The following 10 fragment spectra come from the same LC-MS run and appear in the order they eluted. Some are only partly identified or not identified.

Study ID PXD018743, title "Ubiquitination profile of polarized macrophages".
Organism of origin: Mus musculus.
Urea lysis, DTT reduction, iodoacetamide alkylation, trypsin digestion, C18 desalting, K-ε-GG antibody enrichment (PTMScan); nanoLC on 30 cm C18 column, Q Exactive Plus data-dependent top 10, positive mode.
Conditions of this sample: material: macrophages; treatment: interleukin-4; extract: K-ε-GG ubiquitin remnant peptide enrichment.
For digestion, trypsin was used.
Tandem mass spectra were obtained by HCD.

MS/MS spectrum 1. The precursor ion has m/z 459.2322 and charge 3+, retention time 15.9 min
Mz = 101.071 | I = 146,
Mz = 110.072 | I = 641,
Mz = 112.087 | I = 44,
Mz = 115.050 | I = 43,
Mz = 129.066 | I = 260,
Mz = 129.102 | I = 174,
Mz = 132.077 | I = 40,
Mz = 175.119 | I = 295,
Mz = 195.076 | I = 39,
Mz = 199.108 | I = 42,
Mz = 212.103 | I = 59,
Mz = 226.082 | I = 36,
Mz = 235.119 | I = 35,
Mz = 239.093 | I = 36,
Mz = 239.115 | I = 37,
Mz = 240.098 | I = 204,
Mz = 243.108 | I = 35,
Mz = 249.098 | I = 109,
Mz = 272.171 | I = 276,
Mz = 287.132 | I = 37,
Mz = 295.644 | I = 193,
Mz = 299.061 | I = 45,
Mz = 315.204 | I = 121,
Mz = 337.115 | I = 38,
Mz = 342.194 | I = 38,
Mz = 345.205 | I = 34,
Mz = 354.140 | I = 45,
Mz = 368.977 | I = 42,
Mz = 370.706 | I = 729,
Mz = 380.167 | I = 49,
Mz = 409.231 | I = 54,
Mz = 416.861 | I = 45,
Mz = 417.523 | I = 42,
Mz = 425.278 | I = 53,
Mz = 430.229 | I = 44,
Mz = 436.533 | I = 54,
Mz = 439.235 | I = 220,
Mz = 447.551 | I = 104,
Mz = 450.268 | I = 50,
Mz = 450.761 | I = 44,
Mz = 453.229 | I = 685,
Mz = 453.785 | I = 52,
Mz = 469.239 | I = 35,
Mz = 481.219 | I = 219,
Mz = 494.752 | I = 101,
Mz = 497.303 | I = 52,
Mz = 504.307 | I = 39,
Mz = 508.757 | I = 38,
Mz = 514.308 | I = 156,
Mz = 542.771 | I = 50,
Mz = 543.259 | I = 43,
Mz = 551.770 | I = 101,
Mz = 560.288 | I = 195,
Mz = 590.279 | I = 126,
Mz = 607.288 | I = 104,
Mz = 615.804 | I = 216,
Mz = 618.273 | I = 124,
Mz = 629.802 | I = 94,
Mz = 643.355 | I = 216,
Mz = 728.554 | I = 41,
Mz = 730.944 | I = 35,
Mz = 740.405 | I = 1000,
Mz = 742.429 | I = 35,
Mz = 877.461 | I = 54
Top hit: QQNQHPEK[GG]PR [0.99]
Modifications: a diglycine remnant of ubiquitin on K8
Theoretical neutral mass: 1374.6753 Da
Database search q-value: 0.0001
From protein: Pericentriolar material 1 protein (Pcm1, Q9R0L6)
Neutral mass: 1374.675 Da
Peak labels:
- a1, 101.071
- immonium H, 110.072
- immonium R-NH3, 112.087
- y1, 175.119
- int HP, 235.119
- b2-H2O, 239.115
- b2-NH3, 240.098
- int QN, 243.108
- y2, 272.171
- b3-NH3, 354.140
- y5^2, 370.706
- int NQH, 380.167
- y6-H2O^2, 430.229
- y6^2, 439.235
- prec-H2O^3, 453.229
- int PEK[GG], 469.239
- b4-H2O, 481.219
- y7-NH3^2, 494.752
- y3, 514.308
- y8-NH3^2, 551.770
- y8^2, 560.288
- y9-NH3^2, 615.804
- b5-H2O, 618.273
- y4, 643.355
- y5, 740.405
- y6, 877.461

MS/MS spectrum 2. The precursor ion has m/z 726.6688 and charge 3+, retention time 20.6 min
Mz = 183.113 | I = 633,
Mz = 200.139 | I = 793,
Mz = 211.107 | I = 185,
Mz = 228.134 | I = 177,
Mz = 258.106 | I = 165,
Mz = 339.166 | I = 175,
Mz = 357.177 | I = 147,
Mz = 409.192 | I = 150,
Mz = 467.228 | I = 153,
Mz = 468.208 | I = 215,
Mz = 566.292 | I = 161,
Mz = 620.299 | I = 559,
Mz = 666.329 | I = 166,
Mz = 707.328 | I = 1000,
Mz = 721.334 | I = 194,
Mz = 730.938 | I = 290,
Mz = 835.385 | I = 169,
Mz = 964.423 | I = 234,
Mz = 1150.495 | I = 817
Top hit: QVEQVDSK[GG]GEEQSSGNSQK [0.90]
Modifications: a diglycine remnant of ubiquitin on K8
Theoretical neutral mass: 2176.9832 Da
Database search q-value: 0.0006
From protein: ATP-dependent DNA helicase Q1 (Recql, Q9Z129)
Neutral mass: 2176.985 Da
Peak labels:
- a2, 200.139
- b2-NH3, 211.107
- b2, 228.134
- int EQ, 258.106
- b3-H2O, 339.166
- b3, 357.177
- y8-H2O^2, 409.192
- b4-H2O, 467.228
- b4-NH3, 468.208
- b5-H2O, 566.292
- y6, 620.299
- y7, 707.328
- y8, 835.385
- y9, 964.423
- y11, 1150.495

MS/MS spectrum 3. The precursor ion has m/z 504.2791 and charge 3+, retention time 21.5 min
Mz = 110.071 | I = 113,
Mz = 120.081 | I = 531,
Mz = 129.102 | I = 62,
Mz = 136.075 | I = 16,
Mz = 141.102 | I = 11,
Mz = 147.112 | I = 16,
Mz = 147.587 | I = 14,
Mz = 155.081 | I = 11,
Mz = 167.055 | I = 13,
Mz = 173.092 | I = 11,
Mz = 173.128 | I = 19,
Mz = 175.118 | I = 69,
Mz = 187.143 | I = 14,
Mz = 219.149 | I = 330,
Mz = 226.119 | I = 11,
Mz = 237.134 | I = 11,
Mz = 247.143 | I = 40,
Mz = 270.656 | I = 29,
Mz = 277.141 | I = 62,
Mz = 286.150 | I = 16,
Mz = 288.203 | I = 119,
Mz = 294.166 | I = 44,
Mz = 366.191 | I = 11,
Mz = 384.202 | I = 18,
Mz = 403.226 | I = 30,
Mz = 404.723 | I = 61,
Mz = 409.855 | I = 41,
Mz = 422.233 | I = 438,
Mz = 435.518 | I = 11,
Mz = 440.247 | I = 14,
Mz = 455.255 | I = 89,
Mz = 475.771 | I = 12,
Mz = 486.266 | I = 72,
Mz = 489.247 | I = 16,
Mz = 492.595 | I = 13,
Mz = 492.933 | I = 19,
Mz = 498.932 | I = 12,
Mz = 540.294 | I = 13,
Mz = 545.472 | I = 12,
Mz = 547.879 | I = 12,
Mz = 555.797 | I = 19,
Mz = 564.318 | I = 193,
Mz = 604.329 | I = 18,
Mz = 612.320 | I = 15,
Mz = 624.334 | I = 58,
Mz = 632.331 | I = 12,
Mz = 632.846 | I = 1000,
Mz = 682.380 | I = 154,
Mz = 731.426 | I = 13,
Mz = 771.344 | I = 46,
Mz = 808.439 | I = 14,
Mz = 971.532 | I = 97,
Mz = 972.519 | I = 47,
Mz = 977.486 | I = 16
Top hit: FVHRPK[GG]SQELR [0.99]
Modifications: a diglycine remnant of ubiquitin on K6
Theoretical neutral mass: 1509.8164 Da
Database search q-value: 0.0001
From protein: ER degradation-enhancing alpha-mannosidase-like protein 1 (Edem1, Q925U4)
Neutral mass: 1509.815 Da
Peak labels:
- immonium H, 110.071
- immonium F, 120.081
- y1, 175.118
- a2, 219.149
- int VH, 237.134
- b2, 247.143
- b4^2, 270.656
- y2, 288.203
- int HR, 294.166
- b3-H2O, 366.191
- b3, 384.202
- y9^3, 422.233
- b6^2, 440.247
- y10^3, 455.255
- y7^2, 486.266
- b4, 540.294
- y8-NH3^2, 555.797
- y8^2, 564.318
- b9^2, 612.320
- y9-NH3^2, 624.334
- y5, 632.331
- y9^2, 632.846
- y10^2, 682.380
- y7, 971.532

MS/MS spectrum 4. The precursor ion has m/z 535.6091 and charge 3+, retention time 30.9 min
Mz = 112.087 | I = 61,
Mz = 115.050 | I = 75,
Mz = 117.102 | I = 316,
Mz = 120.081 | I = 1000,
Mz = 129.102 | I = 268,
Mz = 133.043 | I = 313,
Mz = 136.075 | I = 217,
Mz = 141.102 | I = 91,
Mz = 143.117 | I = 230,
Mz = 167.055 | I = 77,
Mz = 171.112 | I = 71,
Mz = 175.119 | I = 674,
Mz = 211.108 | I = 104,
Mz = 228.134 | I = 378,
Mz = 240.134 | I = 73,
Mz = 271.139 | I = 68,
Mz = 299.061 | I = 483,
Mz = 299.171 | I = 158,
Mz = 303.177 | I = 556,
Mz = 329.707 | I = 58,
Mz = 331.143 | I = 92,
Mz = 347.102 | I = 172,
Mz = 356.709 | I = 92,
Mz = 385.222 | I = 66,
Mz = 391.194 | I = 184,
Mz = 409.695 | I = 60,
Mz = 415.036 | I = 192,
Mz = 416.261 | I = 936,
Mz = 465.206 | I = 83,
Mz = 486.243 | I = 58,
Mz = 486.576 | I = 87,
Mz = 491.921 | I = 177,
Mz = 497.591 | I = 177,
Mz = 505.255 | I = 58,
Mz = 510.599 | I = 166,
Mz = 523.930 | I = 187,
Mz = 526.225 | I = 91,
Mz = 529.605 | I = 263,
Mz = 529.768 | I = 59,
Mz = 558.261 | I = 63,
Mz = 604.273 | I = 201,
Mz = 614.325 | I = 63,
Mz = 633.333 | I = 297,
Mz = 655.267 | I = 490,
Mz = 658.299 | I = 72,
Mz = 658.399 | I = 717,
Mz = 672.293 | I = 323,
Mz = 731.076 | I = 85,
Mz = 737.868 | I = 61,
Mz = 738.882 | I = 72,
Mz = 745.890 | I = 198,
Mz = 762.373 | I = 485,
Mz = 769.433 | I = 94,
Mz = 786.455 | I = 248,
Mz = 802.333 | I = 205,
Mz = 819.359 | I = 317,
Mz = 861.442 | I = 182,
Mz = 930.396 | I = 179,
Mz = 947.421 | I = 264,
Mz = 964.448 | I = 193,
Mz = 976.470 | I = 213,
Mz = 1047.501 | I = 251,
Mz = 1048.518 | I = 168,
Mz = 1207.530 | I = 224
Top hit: QEREEFQK[GG]LQR [0.99]
Modifications: a diglycine remnant of ubiquitin on K8
Theoretical neutral mass: 1603.8067 Da
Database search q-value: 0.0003
From protein: Zinc finger-containing ubiquitin peptidase 1 (Zup1, Q3T9Z9)
Neutral mass: 1603.805 Da
Peak labels:
- immonium R-NH3, 112.087
- immonium F, 120.081
- y1, 175.119
- y2, 303.177
- y4^2, 329.707
- y5-NH3^2, 385.222
- y3, 416.261
- b7-H2O^2, 465.206
- b4-NH3, 526.225
- prec-H2O^3, 529.605
- b5-NH3, 655.267
- y4, 658.399
- b5, 672.293
- y10^2, 738.882
- y5-NH3, 769.433
- y5, 786.455
- b6-NH3, 802.333
- b6, 819.359
- b7-NH3, 930.396
- b7, 947.421

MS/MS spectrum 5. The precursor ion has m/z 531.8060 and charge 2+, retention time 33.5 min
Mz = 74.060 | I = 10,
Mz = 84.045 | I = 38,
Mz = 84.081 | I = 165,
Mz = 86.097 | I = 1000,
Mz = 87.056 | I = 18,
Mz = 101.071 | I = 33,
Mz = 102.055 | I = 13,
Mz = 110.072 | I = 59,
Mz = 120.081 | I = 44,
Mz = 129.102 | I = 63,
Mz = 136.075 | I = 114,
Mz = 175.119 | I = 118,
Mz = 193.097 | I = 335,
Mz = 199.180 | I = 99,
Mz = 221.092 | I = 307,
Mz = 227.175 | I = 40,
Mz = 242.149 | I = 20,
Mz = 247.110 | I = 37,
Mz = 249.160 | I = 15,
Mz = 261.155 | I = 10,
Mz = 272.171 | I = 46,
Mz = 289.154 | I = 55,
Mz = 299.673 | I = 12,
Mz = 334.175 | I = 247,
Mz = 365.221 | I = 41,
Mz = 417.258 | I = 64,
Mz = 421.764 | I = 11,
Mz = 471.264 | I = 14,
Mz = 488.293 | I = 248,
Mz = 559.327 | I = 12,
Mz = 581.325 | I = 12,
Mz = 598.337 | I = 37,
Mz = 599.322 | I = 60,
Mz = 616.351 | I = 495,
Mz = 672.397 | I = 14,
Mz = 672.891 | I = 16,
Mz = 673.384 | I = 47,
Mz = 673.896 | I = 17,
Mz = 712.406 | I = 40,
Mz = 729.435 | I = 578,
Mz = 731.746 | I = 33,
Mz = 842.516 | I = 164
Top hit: GYILQAK[GG]R [0.99]
Modifications: a diglycine remnant of ubiquitin on K7
Theoretical neutral mass: 1061.5982 Da
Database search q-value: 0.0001
From protein: Glutamate--cysteine ligase regulatory subunit (Gclm, O09172)
Neutral mass: 1061.597 Da
Peak labels:
- immonium Q-NH3, 84.045
- immonium L/I, 86.097
- immonium Q, 101.071
- immonium Y, 136.075
- y1, 175.119
- a2, 193.097
- int IL-CO, 199.180
- b2, 221.092
- int IL, 227.175
- int LQ, 242.149
- b3, 334.175
- y5^2, 365.221
- y2, 417.258
- y6^2, 421.764
- y3-NH3, 471.264
- y3, 488.293
- y4-H2O, 598.337
- y4-NH3, 599.322
- y4, 616.351
- y5-NH3, 712.406
- y5, 729.435
- y6, 842.516

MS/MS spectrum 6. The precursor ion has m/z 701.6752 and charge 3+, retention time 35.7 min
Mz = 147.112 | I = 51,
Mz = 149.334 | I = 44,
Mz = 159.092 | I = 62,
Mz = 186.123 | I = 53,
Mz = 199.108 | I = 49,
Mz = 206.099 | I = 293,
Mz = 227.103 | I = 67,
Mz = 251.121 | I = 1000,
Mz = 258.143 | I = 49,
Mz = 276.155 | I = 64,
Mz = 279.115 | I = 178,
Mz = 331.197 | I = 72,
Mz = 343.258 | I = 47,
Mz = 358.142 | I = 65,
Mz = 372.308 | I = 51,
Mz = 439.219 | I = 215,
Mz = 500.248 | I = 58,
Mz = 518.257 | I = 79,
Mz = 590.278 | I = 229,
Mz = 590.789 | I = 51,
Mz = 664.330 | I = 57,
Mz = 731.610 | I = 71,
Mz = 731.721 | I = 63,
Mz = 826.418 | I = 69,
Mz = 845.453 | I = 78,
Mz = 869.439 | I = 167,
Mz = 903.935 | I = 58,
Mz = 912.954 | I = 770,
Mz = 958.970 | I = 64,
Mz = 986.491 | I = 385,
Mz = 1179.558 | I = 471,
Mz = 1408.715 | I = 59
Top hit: MFSSK[GG]TKPADEQSIYEK [0.70] or MFSSKTK[GG]PADEQSIYEK [0.30]
The peaks do not settle the modification site.
From protein: SWI/SNF-related matrix-associated actin-dependent regulator of chromatin subfamily A containing DEAD/H box 1 (Smarcad1, Q04692)
Neutral mass: 2102.004 Da
Peak labels for the first candidate:
- y1, 147.112
- a2, 251.121
- y2-H2O, 258.143
- y2, 276.155
- b2, 279.115
- y3, 439.219
- int SSK[GG]T, 518.257
- y10^2, 590.278
- y14^2, 869.439
- y15-H2O^2, 903.935
- y15^2, 912.954
- y16^2, 986.491
- y10, 1179.558
- y12, 1408.715

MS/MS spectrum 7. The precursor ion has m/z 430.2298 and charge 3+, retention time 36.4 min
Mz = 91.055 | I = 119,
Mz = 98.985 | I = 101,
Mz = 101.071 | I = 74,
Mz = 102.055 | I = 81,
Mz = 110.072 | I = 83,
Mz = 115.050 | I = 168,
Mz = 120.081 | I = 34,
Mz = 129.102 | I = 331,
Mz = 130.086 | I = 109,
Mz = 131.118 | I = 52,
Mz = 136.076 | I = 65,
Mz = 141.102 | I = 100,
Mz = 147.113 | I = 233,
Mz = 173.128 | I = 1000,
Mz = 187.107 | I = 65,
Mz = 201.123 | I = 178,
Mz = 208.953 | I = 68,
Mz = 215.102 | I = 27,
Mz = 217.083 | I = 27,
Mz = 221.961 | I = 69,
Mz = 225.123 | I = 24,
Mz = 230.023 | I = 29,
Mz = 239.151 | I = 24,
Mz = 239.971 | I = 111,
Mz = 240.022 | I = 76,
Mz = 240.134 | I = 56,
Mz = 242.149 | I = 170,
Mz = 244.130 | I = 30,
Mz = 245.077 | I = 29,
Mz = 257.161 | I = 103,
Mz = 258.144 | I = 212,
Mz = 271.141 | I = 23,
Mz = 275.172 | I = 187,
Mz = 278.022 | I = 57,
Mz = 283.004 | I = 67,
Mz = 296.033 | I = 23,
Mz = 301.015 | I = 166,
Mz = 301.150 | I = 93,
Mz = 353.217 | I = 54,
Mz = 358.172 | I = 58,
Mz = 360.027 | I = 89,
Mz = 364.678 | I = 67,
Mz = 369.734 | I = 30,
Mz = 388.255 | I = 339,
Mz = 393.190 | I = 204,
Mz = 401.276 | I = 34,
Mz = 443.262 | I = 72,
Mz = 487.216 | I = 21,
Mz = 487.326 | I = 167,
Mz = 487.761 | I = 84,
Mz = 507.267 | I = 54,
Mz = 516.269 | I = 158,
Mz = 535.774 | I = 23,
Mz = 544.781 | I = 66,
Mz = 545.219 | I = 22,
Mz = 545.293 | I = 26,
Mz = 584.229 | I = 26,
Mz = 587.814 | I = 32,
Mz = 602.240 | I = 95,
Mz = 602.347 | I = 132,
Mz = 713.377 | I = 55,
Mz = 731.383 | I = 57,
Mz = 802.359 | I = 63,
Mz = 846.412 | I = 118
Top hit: SLK[GG]DEDVLQK [0.99]
Modifications: a diglycine remnant of ubiquitin on K3
Theoretical neutral mass: 1287.6670 Da
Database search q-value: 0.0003
From protein: Very-long-chain enoyl-CoA reductase (Tecr, Q9CY27)
Neutral mass: 1287.668 Da
Peak labels:
- immonium Q, 101.071
- immonium E, 102.055
- y1-H2O, 129.102
- y1-NH3, 130.086
- y1, 147.113
- a2, 173.128
- int DV-CO, 187.107
- b2, 201.123
- int DV, 215.102
- int DE-CO, 217.083
- int LQ, 242.149
- int DE, 245.077
- y2-H2O, 257.161
- y2-NH3, 258.144
- y2, 275.172
- int K[GG]D, 358.172
- y3, 388.255
- b3, 443.262
- int K[GG]DE, 487.216
- y4, 487.326
- y8-H2O^2, 535.774
- y8^2, 544.781
- int K[GG]DED, 602.240
- y5, 602.347
- y6-H2O, 713.377
- y6, 731.383
- b6, 802.359
- y7, 846.412

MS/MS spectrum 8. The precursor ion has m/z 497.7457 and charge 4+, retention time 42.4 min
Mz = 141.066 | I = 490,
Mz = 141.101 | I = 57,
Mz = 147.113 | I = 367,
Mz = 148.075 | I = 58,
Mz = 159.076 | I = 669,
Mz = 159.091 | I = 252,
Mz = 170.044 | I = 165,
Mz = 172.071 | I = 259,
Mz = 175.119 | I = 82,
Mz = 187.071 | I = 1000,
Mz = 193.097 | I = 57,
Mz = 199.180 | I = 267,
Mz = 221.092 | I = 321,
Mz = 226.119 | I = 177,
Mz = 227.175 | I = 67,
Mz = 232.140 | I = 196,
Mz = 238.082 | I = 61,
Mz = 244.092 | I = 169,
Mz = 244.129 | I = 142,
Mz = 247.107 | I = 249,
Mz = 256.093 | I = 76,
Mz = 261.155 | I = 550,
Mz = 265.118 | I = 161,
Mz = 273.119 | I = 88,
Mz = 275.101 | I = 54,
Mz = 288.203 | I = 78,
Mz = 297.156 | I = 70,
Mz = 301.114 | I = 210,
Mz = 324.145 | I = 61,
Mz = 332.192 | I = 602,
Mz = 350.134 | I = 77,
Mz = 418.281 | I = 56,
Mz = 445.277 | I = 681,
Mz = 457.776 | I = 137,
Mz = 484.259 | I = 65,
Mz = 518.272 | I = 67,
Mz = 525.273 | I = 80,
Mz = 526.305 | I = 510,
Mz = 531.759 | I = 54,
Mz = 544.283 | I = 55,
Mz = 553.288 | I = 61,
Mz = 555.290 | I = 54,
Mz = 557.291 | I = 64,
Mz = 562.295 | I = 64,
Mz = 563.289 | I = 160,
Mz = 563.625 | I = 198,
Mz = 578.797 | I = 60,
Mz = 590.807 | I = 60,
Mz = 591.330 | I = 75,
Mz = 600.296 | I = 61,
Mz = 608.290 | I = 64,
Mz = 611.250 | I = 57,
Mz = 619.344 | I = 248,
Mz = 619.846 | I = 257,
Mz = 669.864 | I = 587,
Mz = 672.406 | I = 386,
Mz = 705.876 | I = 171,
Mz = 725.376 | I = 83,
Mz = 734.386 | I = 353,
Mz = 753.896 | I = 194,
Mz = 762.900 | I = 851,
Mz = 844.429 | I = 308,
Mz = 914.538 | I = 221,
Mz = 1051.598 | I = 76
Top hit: GGGEYGETWHK[GG]GGILANK [0.99]
Modifications: a diglycine remnant of ubiquitin on K11
Theoretical neutral mass: 1986.9548 Da
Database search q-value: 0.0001
From protein: Prolyl endopeptidase (Prep, Q9QUR6)
Neutral mass: 1986.954 Da
Peak labels:
- y1, 147.113
- int GE-CO, 159.076
- immonium W, 159.091
- b3, 172.071
- int GE, 187.071
- int YG-CO, 193.097
- int IL-CO, 199.180
- int YG, 221.092
- int IL, 227.175
- int GGE, 244.092
- y2-NH3, 244.129
- y2, 261.155
- a4, 273.119
- b4, 301.114
- int WH, 324.145
- y3, 332.192
- int GEY, 350.134
- y4, 445.277
- y8^2, 457.776
- y9^2, 526.305
- y14^3, 563.289
- y14^3 isotope, 563.625
- y10^2, 619.344
- y10^2 isotope, 619.846
- y11^2, 669.864
- y7, 672.406
- y12-H2O^2, 725.376
- y12^2, 734.386
- y13-H2O^2, 753.896
- y13^2, 762.900
- y14^2, 844.429
- y8, 914.538
- y9, 1051.598

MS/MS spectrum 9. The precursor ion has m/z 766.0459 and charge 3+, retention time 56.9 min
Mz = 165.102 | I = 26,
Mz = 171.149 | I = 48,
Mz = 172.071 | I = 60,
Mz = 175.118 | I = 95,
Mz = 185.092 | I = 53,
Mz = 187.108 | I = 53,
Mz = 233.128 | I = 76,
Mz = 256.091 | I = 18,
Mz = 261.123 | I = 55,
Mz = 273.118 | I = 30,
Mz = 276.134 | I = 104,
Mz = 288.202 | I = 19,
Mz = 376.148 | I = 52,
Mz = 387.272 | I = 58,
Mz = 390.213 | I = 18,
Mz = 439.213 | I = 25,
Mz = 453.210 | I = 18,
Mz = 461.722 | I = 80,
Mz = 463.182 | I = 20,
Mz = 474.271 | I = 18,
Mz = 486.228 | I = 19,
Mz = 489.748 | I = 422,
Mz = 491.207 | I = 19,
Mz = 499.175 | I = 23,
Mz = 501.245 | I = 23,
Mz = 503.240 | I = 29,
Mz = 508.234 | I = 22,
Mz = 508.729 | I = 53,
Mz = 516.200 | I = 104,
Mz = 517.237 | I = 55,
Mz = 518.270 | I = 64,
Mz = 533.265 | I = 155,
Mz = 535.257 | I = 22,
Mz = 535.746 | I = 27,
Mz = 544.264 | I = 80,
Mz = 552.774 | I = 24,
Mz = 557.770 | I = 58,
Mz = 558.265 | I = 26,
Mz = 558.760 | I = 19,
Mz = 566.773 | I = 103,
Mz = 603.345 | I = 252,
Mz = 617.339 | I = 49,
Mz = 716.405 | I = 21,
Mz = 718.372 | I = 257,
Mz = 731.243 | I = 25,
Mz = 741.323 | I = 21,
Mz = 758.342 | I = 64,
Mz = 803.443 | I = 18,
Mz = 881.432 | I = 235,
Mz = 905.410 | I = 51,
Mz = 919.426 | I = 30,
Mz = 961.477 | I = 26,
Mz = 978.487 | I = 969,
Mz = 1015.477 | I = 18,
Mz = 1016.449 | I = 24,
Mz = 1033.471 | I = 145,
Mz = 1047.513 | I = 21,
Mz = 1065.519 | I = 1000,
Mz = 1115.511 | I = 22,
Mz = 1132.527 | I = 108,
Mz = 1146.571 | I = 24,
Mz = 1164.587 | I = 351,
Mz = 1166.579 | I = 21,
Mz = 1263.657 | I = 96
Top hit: NGTNEK[GG]FQVVSPYDSEVLR [0.99]
Modifications: a diglycine remnant of ubiquitin on K6
Theoretical neutral mass: 2295.1131 Da
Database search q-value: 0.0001
Neutral mass: 2295.116 Da
Peak labels:
- b2, 172.071
- y1, 175.118
- int SP, 185.092
- int VS, 187.108
- int PY-CO, 233.128
- b3-NH3, 256.091
- int PY, 261.123
- b3, 273.118
- int FQ, 276.134
- y2, 288.202
- int PYD, 376.148
- y3, 387.272
- int K[GG]F, 390.213
- b7^2, 453.210
- int SPYD, 463.182
- int FQVV, 474.271
- int NEK[GG], 486.228
- y8^2, 489.748
- b5-NH3, 499.175
- b8-H2O^2, 508.234
- b8-NH3^2, 508.729
- b5, 516.200
- b8^2, 517.237
- int K[GG]FQ, 518.270
- y9^2, 533.265
- b9-H2O^2, 557.770
- b9^2, 566.773
- y5, 603.345
- int K[GG]FQV, 617.339
- y6, 718.372
- b6, 758.342
- y7, 881.432
- b7, 905.410
- y8, 978.487
- b8-NH3, 1016.449
- b8, 1033.471
- y9-H2O, 1047.513
- y9, 1065.519
- b9-NH3, 1115.511
- b9, 1132.527
- y10-H2O, 1146.571
- y10, 1164.587
- y11, 1263.657

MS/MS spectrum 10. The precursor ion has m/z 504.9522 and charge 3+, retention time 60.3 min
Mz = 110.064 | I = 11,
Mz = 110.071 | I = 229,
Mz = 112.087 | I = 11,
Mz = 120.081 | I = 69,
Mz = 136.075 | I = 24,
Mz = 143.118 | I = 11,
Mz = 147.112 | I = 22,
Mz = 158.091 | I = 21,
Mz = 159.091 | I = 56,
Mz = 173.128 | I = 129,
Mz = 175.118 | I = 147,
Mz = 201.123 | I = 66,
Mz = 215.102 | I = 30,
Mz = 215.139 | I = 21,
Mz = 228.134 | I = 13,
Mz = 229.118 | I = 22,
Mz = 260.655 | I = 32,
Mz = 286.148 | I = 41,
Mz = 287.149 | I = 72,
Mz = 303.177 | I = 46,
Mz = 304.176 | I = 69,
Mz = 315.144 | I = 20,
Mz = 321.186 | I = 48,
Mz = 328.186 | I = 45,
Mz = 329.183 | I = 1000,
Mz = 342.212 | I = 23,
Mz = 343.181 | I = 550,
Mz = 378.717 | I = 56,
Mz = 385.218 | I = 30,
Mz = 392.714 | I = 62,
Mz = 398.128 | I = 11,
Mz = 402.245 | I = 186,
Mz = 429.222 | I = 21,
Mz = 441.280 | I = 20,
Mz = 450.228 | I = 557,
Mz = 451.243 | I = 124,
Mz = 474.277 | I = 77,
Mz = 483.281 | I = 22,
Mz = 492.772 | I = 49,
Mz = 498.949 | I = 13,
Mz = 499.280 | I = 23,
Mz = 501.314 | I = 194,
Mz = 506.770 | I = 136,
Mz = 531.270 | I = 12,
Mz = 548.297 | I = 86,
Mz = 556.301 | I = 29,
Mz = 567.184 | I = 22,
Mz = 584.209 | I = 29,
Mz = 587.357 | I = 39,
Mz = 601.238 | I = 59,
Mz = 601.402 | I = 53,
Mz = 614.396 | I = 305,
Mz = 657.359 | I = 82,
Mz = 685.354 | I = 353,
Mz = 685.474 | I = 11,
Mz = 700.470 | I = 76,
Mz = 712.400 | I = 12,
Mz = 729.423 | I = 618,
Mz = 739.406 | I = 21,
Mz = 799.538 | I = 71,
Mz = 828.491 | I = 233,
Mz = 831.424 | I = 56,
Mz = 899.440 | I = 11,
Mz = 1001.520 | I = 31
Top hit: FRFPHVDLVVQR [0.99]
Modifications: none
Theoretical neutral mass: 1511.8361 Da
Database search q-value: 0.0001
From protein: Protein Niban 1 (Niban1, Q3UW53)
Neutral mass: 1511.835 Da
Peak labels:
- immonium H, 110.071
- immonium R-NH3, 112.087
- immonium F, 120.081
- y1-NH3, 158.091
- y1, 175.118
- int DL-CO, 201.123
- int VD, 215.102
- int VQ, 228.134
- int DL, 229.118
- y2-NH3, 286.148
- b2-NH3, 287.149
- y2, 303.177
- b2, 304.176
- int VDL, 328.186
- b5^2, 343.181
- y3-NH3, 385.218
- b6^2, 392.714
- y3, 402.245
- b7^2, 450.228
- b3, 451.243
- y8-H2O^2, 474.277
- y8^2, 483.281
- prec-H2O^3, 498.949
- prec-NH3^3, 499.280
- y4, 501.314
- b8^2, 506.770
- b4-NH3, 531.270
- b4, 548.297
- b9^2, 556.301
- y5, 614.396
- a5, 657.359
- b5, 685.354
- y6-NH3, 712.400
- y6, 729.423
- y7, 828.491